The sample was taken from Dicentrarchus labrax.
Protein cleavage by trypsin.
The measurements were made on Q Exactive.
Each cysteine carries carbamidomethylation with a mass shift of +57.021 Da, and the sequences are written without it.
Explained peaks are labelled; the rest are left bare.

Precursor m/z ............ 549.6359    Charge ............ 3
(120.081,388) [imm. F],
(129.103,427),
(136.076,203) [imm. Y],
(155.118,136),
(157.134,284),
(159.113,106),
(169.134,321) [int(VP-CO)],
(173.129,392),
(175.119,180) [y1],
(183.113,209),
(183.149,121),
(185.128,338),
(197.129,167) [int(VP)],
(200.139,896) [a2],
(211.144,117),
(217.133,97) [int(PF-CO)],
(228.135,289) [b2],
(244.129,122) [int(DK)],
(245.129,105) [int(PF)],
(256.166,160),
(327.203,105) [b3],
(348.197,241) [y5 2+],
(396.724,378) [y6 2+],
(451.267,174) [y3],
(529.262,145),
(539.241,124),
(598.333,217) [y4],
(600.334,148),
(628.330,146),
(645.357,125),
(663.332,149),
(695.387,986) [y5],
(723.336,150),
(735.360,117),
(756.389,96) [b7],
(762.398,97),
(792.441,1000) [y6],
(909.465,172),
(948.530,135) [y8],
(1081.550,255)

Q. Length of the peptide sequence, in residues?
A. Number of residues: 14.

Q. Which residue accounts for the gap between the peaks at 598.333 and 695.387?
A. The residue mass of proline (P) is 97.053, which matches the gap of 97.054.

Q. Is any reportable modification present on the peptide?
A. Nope.

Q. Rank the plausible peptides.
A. NIVDKEGVPPFYIR
Match probability: 99%

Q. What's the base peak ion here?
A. m/z 792.441 = y6; the last 6 residues (PPFYIR), charge 1+.

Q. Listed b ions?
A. b2, b3 and b7.

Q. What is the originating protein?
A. Eukaryotic translation initiation factor 3 subunit C (EIF3C, E6ZH39), residues 94 to 107.

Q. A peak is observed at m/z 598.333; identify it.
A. That's y4 at m/z 598.333, in other words the last 4 residues (FYIR), charge 1+.